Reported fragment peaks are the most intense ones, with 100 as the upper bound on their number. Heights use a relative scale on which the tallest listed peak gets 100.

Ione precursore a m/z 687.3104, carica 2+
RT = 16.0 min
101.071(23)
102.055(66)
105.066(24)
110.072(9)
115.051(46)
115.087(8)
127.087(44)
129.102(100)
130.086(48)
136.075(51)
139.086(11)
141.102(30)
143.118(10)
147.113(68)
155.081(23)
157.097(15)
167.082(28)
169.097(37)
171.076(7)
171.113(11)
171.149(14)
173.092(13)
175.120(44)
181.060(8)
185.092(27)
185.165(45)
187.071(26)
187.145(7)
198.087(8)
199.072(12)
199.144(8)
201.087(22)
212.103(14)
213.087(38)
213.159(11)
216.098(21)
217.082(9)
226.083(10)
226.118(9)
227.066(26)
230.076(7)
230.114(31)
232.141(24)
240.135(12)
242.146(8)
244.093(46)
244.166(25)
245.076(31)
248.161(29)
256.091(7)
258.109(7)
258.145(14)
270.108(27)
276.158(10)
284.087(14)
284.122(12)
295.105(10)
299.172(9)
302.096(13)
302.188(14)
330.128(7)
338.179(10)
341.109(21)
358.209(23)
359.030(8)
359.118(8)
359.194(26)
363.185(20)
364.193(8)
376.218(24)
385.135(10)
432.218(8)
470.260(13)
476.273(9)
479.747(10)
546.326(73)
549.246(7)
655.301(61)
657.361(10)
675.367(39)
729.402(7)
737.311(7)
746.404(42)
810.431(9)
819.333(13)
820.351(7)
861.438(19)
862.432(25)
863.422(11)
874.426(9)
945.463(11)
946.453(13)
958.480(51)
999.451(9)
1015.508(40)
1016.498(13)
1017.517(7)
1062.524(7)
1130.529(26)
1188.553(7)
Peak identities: 147.113 y1 +K, 248.161 y2 +T, 376.218 y3 +Q, 546.326 y5 +GL, 675.367 y6 +E, 746.404 y7 +A, 861.438 y8 +D, 958.480 y9 +P, 479.747 y9^2+, 1015.508 y10 +G, 1130.529 y11 +D, 115.051 b2 +GG, 244.093 b3 +E, 359.118 b4 +D, 129.102 y1-H2O, 130.086 y1-NH3, 358.209 y3-H2O, 359.194 y3-NH3, 657.361 y6-H2O, 226.083 b3-H2O, 341.109 b4-H2O, 216.098 a3, 258.109 internal AEG, 270.108 internal DGP, 284.087 internal GED-H2O, 284.122 internal PDA, 299.172 internal GLQ, 302.096 internal GED, 385.135 internal DGPD, 101.071 Imm-Q, 102.055 Imm-E
Top candidate: GGEDGPDAEGLQTK (very high, 99%)
Mods: none
Calculated mass: 1372.6107 Da
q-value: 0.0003
Precursor neutral mass: 1372.606 Da
Residues whose order the peaks leave open: G10-L11

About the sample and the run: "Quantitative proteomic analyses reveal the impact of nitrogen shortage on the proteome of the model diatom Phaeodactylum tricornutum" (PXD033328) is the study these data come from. Organism: Phaeodactylum tricornutum. Conditions of this sample: strain: Pt1 CCMP2561; material: cells; time: 7 days. The peptides come from proteins digested with trypsin. Spectra were recorded on Q Exactive HF using HCD fragmentation.